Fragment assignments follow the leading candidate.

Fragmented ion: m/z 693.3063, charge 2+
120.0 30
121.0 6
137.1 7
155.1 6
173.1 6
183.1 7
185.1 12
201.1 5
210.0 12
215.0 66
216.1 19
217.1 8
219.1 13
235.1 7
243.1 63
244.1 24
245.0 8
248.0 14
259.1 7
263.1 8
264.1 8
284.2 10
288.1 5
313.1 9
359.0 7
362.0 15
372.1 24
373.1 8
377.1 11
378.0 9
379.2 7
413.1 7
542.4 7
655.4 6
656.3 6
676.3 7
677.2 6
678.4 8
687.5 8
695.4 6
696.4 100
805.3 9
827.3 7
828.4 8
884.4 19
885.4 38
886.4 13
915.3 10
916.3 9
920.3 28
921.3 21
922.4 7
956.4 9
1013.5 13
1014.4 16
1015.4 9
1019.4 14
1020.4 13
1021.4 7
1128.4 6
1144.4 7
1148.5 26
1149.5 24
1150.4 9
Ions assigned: 155.1 y1 +K[Label:13C(6)15N(2)]; 284.2 y2 +E; 413.1 y3 +E; 542.4 y4 +E; 915.3 y7 +DEE; 1014.4 y8 +V; 243.1 b2 +LE; 372.1 b3 +E; 137.1 y1-H2O; 215.0 a2; 373.1 b3 13C; 1015.4 y8 13C
Best candidate: LEEVDEEEEEK[Label:13C(6)15N(2)] (near certain, 99%)
Molecular formula: C50[13C]6H88N10[15N]2O28
Monoisotopic mass: 1384.5973 Da
Precursor error: +0.5 ppm
Share of listed intensity explained: 25%
Bonds covered: 7 of 10
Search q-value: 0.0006
Source protein: ATP-dependent molecular chaperone HSC82 (HSC82, P15108)
Observed mass: 1384.598 Da

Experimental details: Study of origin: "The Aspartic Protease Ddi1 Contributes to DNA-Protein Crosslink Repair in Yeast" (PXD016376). Organism of origin: Saccharomyces cerevisiae. The study asks whether the conserved aspartic protease Ddi1 helps repair DNA-protein crosslinks in budding yeast. Chromatin from yeast lacking WSS1 and DDI1, complemented with either wild-type DDI1 or the protease-dead ddi1-D220A and treated with hydroxyurea, was compared by SILAC proteomics. Recorded for this sample: material: chromatin fraction. Cleavage enzyme: trypsin. Spectra from Orbitrap Fusion, fragmentation method HCD. Low-resolution MS/MS; allow 0.5 m/z on fragment masses.